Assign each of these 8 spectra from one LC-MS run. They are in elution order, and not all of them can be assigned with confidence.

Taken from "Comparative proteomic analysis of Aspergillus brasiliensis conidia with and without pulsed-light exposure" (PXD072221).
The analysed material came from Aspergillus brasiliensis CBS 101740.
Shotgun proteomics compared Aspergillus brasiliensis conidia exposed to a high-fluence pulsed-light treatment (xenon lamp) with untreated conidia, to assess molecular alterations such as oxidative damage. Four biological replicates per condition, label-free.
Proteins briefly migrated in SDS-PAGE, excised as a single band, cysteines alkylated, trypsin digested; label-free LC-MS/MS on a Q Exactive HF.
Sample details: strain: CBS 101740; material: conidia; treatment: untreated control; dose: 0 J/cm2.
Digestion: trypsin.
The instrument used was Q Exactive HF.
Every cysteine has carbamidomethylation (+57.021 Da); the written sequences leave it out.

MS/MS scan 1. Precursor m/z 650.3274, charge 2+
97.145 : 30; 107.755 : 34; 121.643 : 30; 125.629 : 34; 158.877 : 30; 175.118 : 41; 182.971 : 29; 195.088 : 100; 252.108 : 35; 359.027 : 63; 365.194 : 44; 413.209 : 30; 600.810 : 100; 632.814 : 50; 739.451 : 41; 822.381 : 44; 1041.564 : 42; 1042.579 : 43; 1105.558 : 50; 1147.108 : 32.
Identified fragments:
175.118 → y1 +R
822.381 → y6
1105.558 → y9 +GLI
195.088 → b2 +GH
252.108 → b3 +G
365.194 → b4 +L
1041.564 → y9-CH4SO
Sequence: GHGLIEENM[+15.9949]KR (near certain)
Intensity explained: 39%
Stretches of unproven order: G1-H2, E6-K10

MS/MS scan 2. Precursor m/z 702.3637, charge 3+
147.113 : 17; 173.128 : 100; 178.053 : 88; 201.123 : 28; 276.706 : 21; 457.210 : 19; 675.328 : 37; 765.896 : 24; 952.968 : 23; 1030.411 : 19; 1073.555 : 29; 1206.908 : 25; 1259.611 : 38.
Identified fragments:
147.113 → y1 +K
675.328 → y7
1073.555 → y11
1259.611 → y13 +AD
765.896 → y16^2+ +SAI
952.968 → y20^2+
201.123 → b2 +TV
173.128 → a2
Sequence: TVTTTASAIADAAQKPDAASSK (very likely)
Intensity explained: 63%
Stretches of unproven order: T1-V2, T3-A6, S7-I9, A10-D11, A12-K15, P16-S21

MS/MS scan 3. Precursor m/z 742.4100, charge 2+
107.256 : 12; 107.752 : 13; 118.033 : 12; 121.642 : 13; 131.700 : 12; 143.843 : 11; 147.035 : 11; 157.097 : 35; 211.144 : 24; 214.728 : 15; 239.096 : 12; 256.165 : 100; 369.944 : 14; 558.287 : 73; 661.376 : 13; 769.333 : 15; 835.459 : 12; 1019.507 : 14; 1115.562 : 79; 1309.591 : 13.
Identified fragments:
1115.562 → y11
558.287 → y11^2+
157.097 → b2 +GV
256.165 → b3 +V
211.144 → internal LP
Sequence: GVVLPGGQDSQVVTK (very likely)
Intensity explained: 62%
Stretches of unproven order: G1-V2, P5-K15

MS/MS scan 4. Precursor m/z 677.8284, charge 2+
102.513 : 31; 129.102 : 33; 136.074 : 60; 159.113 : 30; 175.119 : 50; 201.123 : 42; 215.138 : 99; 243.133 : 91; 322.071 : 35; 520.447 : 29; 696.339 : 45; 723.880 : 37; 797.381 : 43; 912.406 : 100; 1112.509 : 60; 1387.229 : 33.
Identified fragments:
175.119 → y1 +R
696.339 → y6
797.381 → y7 +T
912.406 → y8 +D
1112.509 → y10 +TV
243.133 → b2 +LE
215.138 → a2
201.123 → internal TV
Sequence: LETVDTTSFEGR (very likely)
Intensity explained: 65%
Stretches of unproven order: L1-E2, T3-V4, T7-G11

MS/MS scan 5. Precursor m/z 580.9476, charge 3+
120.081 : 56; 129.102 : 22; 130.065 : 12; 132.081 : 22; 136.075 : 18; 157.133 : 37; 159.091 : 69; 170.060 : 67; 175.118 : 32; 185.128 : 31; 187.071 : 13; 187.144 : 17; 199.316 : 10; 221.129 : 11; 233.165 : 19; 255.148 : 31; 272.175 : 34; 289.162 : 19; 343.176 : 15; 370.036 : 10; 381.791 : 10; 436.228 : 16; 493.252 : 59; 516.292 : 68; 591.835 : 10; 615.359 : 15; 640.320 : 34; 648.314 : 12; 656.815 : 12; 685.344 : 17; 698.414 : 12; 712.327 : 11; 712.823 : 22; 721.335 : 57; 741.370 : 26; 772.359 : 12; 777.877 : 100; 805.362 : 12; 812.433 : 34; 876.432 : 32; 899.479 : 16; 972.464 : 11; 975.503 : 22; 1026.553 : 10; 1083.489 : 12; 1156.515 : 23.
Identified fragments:
175.118 → y1 +R
289.162 → y3 +GG
436.228 → y4 +F
493.252 → y5 +G
640.320 → y6 +F
741.370 → y7 +T
1156.515 → y11
656.815 → y12^2+ +R
721.335 → y13^2+ +E
777.877 → y14^2+ +L
712.327 → y13-H2O^2+
712.823 → y13-NH3^2+
272.175 → a2
120.081 → imm(F)
159.091 → imm(W)
Sequence: WLERPCSATFGFGGR (near certain)
Intensity explained: 47%
Stretches of unproven order: P5-A8

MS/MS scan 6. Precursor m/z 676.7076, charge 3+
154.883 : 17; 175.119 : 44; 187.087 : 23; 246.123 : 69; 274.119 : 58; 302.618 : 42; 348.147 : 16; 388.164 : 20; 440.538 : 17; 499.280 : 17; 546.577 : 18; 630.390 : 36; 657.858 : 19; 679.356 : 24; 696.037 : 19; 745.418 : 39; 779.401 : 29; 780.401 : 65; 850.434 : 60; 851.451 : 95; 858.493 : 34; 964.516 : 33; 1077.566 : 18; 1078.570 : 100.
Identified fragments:
175.119 → y1 +R
630.390 → y5
745.418 → y6 +D
858.493 → y7 +L
679.356 → y11^2+
Sequence: GSEIRKELEQLDQLITR (very likely)
Intensity explained: 19%
Stretches of unproven order: G1-K6, E7-Q10, Q13-T16

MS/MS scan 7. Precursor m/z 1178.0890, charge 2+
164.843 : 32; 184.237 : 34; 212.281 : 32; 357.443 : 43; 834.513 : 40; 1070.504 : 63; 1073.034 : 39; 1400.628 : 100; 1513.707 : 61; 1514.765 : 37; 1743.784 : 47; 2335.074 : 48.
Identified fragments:
1070.504 → y10
1400.628 → y14
1513.707 → y15 +L
1743.784 → y17 +TE
Sequence: TALQVVTELGDASPADDDITPAR (toss-up)

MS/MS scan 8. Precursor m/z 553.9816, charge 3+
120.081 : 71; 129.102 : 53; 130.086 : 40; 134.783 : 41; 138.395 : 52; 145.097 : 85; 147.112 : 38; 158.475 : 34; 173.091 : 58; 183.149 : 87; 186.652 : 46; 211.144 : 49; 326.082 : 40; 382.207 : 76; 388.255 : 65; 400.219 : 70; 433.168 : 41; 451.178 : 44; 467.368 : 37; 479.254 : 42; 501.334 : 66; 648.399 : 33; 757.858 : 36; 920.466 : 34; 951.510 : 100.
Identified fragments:
147.112 → y1 +K
388.255 → y3 +LQ
501.334 → y4 +L
648.399 → y5 +F
951.510 → y8 +SDT
173.091 → b2 +TA
400.219 → b5 +GGL
129.102 → y1-H2O
130.086 → y1-NH3
382.207 → b5-H2O
479.254 → b6-H2O
145.097 → a2
183.149 → internal LP-CO
211.144 → internal LP
451.178 → internal SDTF
120.081 → imm(F)
Sequence: TAGGLPLVSDTFLLQK (very likely)
Intensity explained: 73%
Stretches of unproven order: T1-A2, G3-L5, P6-V8, S9-T11, L14-Q15